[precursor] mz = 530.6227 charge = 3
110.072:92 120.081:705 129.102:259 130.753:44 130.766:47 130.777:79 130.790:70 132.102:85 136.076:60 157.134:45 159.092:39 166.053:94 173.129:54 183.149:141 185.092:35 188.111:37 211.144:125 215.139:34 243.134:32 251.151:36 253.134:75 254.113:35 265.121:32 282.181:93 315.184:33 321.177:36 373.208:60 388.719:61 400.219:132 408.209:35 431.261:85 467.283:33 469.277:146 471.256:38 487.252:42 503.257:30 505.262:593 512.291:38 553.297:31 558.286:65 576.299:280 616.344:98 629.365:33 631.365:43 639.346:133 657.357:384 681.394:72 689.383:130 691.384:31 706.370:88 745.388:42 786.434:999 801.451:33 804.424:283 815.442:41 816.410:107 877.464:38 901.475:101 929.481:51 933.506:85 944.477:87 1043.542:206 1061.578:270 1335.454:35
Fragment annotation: 120.081: imm. F, 159.092: b3 2+, 183.149: int. PL-CO, 185.092: int. PS, 211.144: int. PL, 253.134: y5 2+, 282.181: int. PLA, 321.177: y3, 400.219: int. PSSK, 408.209: y4, 471.256: b5, 487.252: y5-H2O, 505.262: y5, 553.297: int. PLAPSS, 558.286: b6, 576.299: y6, 629.365: a7, 639.346: b7-H2O, 657.357: b7, 689.383: y7, 786.434: y8, 804.424: b8, 901.475: b9, 933.506: y9
Best hit: STKGPSVFPLAPSSKS
P(correct): 99%
Mods: none
Chemical formula: C71H116N18O23
Mass error: +0.1 ppm
Matched intensity: 62%
Bond coverage: 10 of 15
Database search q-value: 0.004
Precursor neutral mass: 1588.846 Da
Residues whose order the peaks leave open: S1-K3, G4-P5, S14-S16

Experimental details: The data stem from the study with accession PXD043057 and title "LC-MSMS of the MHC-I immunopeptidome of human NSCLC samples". Organism(s): Homo sapiens. The sample: material: lung tumor tissue; clinical group: non-small cell lung carcinoma; extract: MHC class I immunoprecipitation (W6/32), eluted peptides. There was no protease digestion in this experiment. Acquisition was done on orbitrap.